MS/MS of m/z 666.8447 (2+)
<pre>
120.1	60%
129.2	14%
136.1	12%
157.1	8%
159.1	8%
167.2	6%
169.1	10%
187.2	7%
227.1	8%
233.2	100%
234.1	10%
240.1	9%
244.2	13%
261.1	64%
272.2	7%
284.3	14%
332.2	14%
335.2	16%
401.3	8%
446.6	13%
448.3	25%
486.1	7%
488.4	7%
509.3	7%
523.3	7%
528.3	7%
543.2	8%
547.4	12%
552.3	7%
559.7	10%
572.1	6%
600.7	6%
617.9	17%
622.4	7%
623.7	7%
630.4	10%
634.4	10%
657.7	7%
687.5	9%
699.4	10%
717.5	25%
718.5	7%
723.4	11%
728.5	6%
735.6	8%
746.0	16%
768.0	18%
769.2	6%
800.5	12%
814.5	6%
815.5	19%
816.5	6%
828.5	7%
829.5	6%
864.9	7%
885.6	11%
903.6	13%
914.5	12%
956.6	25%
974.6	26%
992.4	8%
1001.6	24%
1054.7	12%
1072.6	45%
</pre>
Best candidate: FLASVST[Phospho]VLTSK (prob. 70%); FLASVS[Phospho]TVLTSK (prob. 25%)
Localization is not certain.
Precursor neutral mass: 1331.675 Da
Peak labels for the first candidate: 129.2 [y1-H2O], 233.2 [a2], 261.1 [b2], 332.2 [b3], 335.2 [y3], 401.3 [b4-H2O], 448.3 [y4], 547.4 [y5], 617.9 [precursor-H3PO4^2], 630.4 [y6-H3PO4], 717.5 [y7-H3PO4], 718.5 [y7-H3PO4 iso1], 728.5 [y6], 815.5 [y7], 816.5 [y8-H3PO4], 903.6 [y9-H3PO4], 914.5 [y8], 974.6 [y10-H3PO4], 1001.6 [b10-H3PO4 or y9], 1072.6 [y10]

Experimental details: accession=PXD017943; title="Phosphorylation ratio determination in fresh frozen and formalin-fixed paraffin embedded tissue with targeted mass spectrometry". Sample source (organism): Homo sapiens. Measured on Orbitrap Fusion Lumos. Fragment masses are of low resolution, good to about 0.5 m/z.